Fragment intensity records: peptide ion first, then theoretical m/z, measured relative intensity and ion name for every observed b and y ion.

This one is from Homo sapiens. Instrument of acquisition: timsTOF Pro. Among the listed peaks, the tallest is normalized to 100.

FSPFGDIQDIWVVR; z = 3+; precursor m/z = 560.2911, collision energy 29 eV
```text
> (235.108, 77) <b2>
> (373.256, 74) <y3>
> (559.335, 100) <y4>
> (651.277, 8) <b6>
> (672.419, 42) <y5>
> (722.883, 48) <y12 2+>
> (764.361, 23) <b7>
> (787.446, 41) <y6>
> (915.505, 32) <y7>
> (1007.447, 19) <b9>
```

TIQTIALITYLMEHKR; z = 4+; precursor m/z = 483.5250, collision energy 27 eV
```text
> (407.224, 100) <y6 2+>
> (440.273, 47) <y3>
> (444.245, 17) <b4>
> (488.755, 39) <y7 2+>
> (539.279, 70) <y8 2+>
> (557.329, 57) <b5>
> (569.315, 39) <y4>
> (595.821, 40) <y9 2+>
> (687.882, 69) <y11 2+>
> (700.356, 42) <y5>
> (813.440, 40) <y6>
> (976.503, 34) <y7>
> (1077.551, 26) <y8>
```

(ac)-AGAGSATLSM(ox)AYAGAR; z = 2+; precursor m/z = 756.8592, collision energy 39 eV
```text
> (242.114, 44) <b3>
> (299.135, 53) <b4>
> (303.178, 34) <y3>
> (374.215, 84) <y4>
> (386.167, 100) <b5>
> (457.204, 76) <b6>
> (537.278, 47) <y5>
> (558.252, 98) <b7>
> (608.315, 37) <y6>
> (671.336, 18) <b8>
> (755.350, 43) <y7>
> (758.368, 34) <b9>
> (842.383, 55) <y8>
> (955.467, 37) <y9>
> (976.440, 35) <b11>
> (1056.514, 31) <y10>
> (1127.551, 40) <y11>
> (1139.504, 22) <b12>
> (1271.605, 33) <y13>
```

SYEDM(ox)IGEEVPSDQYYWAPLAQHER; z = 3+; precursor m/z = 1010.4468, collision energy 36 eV
```text
> (251.103, 77) <b2>
> (461.249, 100) <y8 2+>
> (495.172, 23) <b4>
> (554.288, 43) <y9 2+>
> (569.279, 8) <y4>
> (635.820, 83) <y10 2+>
> (642.208, 34) <b5>
> (755.292, 33) <b6>
> (930.937, 73) <y15 2+>
> (980.471, 37) <y16 2+>
> (1138.024, 70) <y19 2+>
> (1270.633, 18) <y10>
> (1325.598, 9) <y22 2+>
```

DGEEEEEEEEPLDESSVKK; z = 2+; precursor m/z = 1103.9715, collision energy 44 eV
```text
> (302.098, 55) <b3>
> (548.340, 83) <y5>
> (560.183, 41) <b5>
> (677.383, 77) <y6>
> (689.226, 83) <b6>
> (792.410, 59) <y7>
> (818.269, 38) <b7>
> (1002.547, 38) <y9>
> (1205.396, 36) <b10>
> (1260.632, 100) <y11>
> (1389.674, 39) <y12>
> (1415.533, 67) <b12>
> (1518.717, 75) <y13>
```

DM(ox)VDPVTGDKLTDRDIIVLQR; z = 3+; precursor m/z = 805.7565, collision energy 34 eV
```text
> (263.070, 100) <b2>
> (416.262, 37) <y3>
> (477.165, 17) <b4>
> (594.284, 48) <b11 2+>
> (628.414, 7) <y5>
> (673.286, 37) <b6>
> (735.444, 18) <y12 2+>
> (774.334, 27) <b7>
> (821.468, 40) <y14 2+>
> (871.992, 38) <y15 2+>
> (970.052, 25) <y17 2+>
> (1027.566, 21) <y18 2+>
> (1074.477, 31) <b10>
> (1077.100, 24) <y19 2+>
> (1150.618, 38) <y20 2+>
```